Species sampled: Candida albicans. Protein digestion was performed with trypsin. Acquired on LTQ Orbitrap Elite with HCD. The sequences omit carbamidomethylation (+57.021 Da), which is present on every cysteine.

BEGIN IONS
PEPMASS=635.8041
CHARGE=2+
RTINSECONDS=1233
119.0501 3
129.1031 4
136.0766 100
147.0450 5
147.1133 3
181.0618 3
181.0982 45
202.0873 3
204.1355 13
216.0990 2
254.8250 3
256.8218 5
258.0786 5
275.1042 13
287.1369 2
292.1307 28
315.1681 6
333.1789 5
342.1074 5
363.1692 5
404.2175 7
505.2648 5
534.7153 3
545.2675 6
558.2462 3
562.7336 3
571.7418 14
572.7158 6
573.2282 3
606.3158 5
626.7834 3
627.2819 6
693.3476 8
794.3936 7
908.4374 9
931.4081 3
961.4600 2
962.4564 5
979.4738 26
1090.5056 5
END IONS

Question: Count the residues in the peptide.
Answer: A total of 12 residues.

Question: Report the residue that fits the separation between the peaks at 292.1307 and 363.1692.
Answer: A difference of 71.0385 is observed; it matches alanine (A), residue mass 71.0371.

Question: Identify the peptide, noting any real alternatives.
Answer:
- YQANTSTTAEGK	99%

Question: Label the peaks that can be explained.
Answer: 136.0766 -> imm. Y, 292.1307 -> b2, 979.4738 -> y10, 275.1042 -> b2-NH3, 204.1355 -> y2, 908.4374 -> y9, 693.3476 -> y7, 794.3936 -> y8, 404.2175 -> y4, 315.1681 -> y3-H2O, 545.2675 -> y11-H2O 2+, 505.2648 -> y5, 333.1789 -> y3, 1090.5056 -> y11-NH3, 606.3158 -> y6, 962.4564 -> y10-NH3, 363.1692 -> b3, 129.1031 -> y1-H2O, 147.1133 -> y1, 961.4600 -> y10-H2O, 287.1369 -> internal ANT, 216.0990 -> internal NT